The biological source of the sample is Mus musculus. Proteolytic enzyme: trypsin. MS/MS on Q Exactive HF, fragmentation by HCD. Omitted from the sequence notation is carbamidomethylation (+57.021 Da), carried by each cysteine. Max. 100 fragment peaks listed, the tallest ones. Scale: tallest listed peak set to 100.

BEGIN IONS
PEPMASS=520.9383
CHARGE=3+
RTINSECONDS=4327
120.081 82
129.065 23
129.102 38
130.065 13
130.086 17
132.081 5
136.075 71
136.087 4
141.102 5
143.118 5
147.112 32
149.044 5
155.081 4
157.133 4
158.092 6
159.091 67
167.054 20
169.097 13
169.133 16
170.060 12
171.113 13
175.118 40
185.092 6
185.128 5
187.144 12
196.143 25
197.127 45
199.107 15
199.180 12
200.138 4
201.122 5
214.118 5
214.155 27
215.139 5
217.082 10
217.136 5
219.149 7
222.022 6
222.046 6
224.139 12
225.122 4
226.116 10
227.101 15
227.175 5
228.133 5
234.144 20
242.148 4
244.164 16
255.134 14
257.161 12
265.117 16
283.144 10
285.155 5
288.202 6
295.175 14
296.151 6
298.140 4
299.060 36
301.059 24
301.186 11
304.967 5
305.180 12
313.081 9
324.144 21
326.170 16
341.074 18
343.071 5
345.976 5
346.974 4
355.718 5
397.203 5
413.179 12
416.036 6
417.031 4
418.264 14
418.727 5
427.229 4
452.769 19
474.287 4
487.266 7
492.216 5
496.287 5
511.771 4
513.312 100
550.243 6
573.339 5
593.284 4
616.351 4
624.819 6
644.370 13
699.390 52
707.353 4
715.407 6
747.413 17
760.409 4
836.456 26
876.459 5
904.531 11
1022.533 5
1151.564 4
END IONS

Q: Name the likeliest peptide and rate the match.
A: QIAPEWHWPQLR - 99%

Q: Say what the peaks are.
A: 513.312 = y4; 159.091 = W immonium; 699.390 = y5; 175.118 = y1; 214.155 = a2; 836.456 = y6; 295.175 = b3-H2O; 224.139 = b2-H2O; 413.179 = int PEW; 257.161 = y4 2+; 550.243 = int PEWH; 158.092 = y1-NH3; 624.819 = y9 2+; 288.202 = y2; 496.287 = y4-NH3; 418.727 = y6 2+; 1022.533 = y7; 511.771 = y7 2+; 1151.564 = y8; 242.148 = b2; 225.122 = b2-NH3; 707.353 = b6-H2O; 298.140 = int APE
Another precursor seems to contribute: YEFLWGPK, charge 2, m/z 520.26; its peaks: 147.112 = y1; 244.164 = y2; 301.186 = y3; 487.266 = y4; 747.413 = y6; 876.459 = y7